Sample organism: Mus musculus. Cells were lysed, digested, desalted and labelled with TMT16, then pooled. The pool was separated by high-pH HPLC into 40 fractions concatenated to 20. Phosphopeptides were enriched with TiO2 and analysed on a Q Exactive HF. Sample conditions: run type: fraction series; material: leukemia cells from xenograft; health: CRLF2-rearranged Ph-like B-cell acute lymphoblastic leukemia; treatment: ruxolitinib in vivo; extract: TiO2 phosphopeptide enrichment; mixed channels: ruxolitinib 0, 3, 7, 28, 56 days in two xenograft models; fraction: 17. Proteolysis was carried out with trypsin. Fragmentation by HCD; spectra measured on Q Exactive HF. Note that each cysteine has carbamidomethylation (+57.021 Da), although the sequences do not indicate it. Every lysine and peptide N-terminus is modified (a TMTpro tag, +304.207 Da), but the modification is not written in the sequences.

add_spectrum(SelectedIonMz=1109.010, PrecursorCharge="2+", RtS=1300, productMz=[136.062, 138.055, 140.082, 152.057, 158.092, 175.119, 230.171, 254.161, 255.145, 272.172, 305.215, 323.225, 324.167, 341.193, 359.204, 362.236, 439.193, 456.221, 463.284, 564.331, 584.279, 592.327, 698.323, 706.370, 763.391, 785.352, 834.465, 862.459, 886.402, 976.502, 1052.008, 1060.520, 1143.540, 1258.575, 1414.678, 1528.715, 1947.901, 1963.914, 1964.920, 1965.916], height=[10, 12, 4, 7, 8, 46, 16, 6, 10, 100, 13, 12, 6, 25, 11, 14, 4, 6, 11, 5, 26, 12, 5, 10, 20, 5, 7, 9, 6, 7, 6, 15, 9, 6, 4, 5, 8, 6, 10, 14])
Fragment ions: 158.092 = y1-NH3, 175.119 = y1, 254.161 = y2-H2O, 255.145 = y2-NH3, 272.172 = y2, 305.215 = tag ion, 341.193 = y3-H3PO4, 362.236 = b1, 456.221 = y4-H3PO4, 463.284 = b2, 564.331 = a3, 584.279 = y6-H3PO4, 592.327 = b3, 698.323 = y7-H3PO4, 706.370 = b4, 763.391 = b5, 785.352 = y8-H3PO4, 834.465 = a6, 862.459 = b6, 886.402 = y9-H3PO4, 976.502 = b7, 1143.540 = y12-H3PO4
Leading candidate: GTENGVNGTVTSNGADS(+79.97)PR
Probability correct: 0.99
Mods: phosphorylation on S17
Chemical formula: C79[13C]7H143N26[15N]2O38P
Protein: Translocating chain-associated membrane protein 1 (Tram1, Q91V04)
Position in protein: 349-367
Protein's organism: Mus musculus
Observed mass: 2216.005 Da